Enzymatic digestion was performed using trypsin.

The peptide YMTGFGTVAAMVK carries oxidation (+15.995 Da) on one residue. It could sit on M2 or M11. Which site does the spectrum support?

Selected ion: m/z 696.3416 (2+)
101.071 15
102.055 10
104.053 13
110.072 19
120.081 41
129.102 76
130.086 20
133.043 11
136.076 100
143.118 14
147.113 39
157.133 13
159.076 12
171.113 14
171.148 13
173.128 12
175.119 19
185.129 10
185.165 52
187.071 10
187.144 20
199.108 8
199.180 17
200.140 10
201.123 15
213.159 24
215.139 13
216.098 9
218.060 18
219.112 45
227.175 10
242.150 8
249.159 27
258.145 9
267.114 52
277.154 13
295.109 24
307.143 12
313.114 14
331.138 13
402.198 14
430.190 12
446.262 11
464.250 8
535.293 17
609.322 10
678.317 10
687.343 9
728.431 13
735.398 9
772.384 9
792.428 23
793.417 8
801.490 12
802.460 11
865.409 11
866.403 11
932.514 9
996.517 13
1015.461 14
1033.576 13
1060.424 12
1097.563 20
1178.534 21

When tested against b2 at 295.109, y8 at 792.428 and y11 at 1097.563, the placement at M11 holds and the placement at M2 does not. Site = M11; peptide = YMTGFGTVAAM(+15.99)VK.

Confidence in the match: confident
Peak identities: 147.113 y1; 464.250 y4; 535.293 y5; 735.398 y7; 792.428 y8; 996.517 y10; 1097.563 y11; 295.109 b2; 129.102 y1-18; 130.086 y1-17; 728.431 y8-64; 932.514 y10-64; 267.114 a2; 242.150 internal VAA; 258.145 internal GTV; 104.053 imm M; 120.081 imm F; 136.076 imm Y